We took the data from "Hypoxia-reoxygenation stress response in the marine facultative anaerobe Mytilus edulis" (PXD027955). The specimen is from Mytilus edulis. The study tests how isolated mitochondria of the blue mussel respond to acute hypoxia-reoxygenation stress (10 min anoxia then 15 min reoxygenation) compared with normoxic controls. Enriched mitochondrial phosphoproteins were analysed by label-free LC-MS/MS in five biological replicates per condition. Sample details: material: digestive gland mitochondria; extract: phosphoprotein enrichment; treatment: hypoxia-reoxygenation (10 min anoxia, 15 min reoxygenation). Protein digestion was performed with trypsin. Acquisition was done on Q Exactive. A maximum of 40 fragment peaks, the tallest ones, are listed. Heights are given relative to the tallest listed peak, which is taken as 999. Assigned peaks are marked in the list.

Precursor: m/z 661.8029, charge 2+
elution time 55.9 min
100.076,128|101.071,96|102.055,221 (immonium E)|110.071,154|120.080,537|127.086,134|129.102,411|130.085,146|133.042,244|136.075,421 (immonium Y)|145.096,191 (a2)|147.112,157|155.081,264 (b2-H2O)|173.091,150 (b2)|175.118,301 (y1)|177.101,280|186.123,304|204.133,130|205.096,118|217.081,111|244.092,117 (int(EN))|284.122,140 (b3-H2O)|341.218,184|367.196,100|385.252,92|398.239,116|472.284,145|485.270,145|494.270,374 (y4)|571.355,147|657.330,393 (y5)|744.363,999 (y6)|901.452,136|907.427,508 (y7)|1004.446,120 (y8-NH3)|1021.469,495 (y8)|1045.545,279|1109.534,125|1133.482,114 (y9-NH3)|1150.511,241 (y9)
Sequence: ATENYSYGYVR
Match probability: 99%
Modifications: none | Share of listed intensity explained: 53% | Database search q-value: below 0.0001 | Species: Mytilus edulis | Neutral mass: 1321.591 Da | Residues the ladder does not order: A1-T2, G8-V10